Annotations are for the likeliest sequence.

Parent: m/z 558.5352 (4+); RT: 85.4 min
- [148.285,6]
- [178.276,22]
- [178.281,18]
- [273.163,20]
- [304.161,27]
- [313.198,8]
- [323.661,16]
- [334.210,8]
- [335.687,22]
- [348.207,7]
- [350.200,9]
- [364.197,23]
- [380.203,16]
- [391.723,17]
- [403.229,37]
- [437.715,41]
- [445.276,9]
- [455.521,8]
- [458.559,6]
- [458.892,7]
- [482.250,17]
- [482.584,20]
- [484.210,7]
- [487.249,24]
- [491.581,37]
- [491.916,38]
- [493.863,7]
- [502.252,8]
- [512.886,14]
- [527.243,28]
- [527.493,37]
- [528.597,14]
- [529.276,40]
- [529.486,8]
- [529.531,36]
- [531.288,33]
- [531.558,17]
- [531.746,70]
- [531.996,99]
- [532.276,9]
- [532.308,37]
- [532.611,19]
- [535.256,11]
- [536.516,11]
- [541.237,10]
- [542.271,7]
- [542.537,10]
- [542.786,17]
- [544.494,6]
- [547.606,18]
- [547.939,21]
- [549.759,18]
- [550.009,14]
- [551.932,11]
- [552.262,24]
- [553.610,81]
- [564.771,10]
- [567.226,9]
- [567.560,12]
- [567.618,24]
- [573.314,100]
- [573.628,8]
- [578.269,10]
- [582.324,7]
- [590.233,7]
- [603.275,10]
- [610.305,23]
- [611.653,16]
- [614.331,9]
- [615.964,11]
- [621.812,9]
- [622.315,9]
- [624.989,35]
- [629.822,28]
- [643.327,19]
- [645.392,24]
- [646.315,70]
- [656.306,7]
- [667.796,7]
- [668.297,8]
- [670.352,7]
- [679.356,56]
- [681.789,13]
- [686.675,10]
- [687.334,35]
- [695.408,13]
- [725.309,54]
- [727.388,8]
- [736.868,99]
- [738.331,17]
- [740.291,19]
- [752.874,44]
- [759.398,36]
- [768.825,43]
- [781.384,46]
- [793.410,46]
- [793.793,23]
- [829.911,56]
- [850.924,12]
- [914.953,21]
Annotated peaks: y(2) = 304.161, y(3) = 403.229, y(4) = 531.288, y(5) = 646.315, y(5) 2+ = 323.661, y(6) = 759.398, y(6) 2+ = 380.203, y(10) 2+ = 629.822, y(11) 2+ = 679.356, y(12) 2+ = 752.874, y(12) 3+ = 502.252, y(13) 2+ = 781.384, y(14) 2+ = 829.911, y(14) 3+ = 553.610, b(3) = 313.198, b(5) = 573.314, b(6) 2+ = 335.687, b(7) = 727.388, b(7) 2+ = 364.197, b(8) 2+ = 437.715, b(9) 2+ = 487.249, b(12) 2+ = 687.334, b(12) 3+ = 458.559, b(13) 2+ = 736.868, b(13) 3+ = 491.581, b(14) 2+ = 793.410, b(14) 3+ = 529.276, b(15) 2+ = 850.924, b(15) 3+ = 567.618, b(16) 2+ = 914.953, b(16) 3+ = 610.305, b(17) 3+ = 643.327, y(11)-H2O 2+ = 670.352, precursor-CH4SO 4+ = 542.537, b(12) 3+ 13C = 458.892, b(13) 3+ 13C = 491.916, precursor-CH4SO 4+ 13C = 542.786
Match: GRVPYPGM[Oxidation]VN[Deamidated]REVLDQVER [good]
Modifications: oxidation on M8 and deamidation on N10; Precursor error: -2.1 ppm; Intensity explained: 52%

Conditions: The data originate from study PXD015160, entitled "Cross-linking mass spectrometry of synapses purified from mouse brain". Sample: Mus musculus. Recorded for this sample: material: hippocampal synaptosomes; treatment: DSSO cross-linking. enzyme=trypsin. The instrument was LTQ Orbitrap, and the fragmentation method was CID.